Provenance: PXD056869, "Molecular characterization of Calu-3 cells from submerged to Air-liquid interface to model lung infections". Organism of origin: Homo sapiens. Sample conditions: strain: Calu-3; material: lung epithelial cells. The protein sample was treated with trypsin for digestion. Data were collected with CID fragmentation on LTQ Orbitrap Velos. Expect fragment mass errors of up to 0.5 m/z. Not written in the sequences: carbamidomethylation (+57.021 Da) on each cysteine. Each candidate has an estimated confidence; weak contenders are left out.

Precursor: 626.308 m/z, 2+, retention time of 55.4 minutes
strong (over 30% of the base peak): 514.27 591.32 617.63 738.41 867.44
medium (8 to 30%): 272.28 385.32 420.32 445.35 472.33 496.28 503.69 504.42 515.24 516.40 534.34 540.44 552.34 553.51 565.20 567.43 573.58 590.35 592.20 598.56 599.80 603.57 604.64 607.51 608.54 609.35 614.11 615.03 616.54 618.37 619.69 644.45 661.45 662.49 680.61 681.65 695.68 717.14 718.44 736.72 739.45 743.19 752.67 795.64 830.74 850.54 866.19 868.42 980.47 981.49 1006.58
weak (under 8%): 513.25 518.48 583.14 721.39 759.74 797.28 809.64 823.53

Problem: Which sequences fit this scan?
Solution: GDVLEFGNSWK (very high)

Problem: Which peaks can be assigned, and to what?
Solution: 420.32 is y3 +SWK, 534.34 is y4 +N, 591.32 is y5 +G, 738.41 is y6 +F, 867.44 is y7 +E, 980.47 is y8 +L, 540.44 is y9^2 +V, 272.28 is b3 +GDV, 385.32 is b4 +L, 514.27 is b5 +E, 661.45 is b6 +F, 718.44 is b7 +G, 721.39 is y6-NH3, 496.28 is b5-H2O, 617.63 is precursor-H2O^2, 515.24 is b5 isotope, 592.20 is y5 isotope, 662.49 is b6 isotope, 739.45 is y6 isotope, 868.42 is y7 isotope, 981.49 is y8 isotope

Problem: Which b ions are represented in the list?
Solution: b3, b4, b5, b6 and b7.

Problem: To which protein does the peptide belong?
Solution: Mucin-5AC (MUC5AC, P98088), residues 1056 to 1066.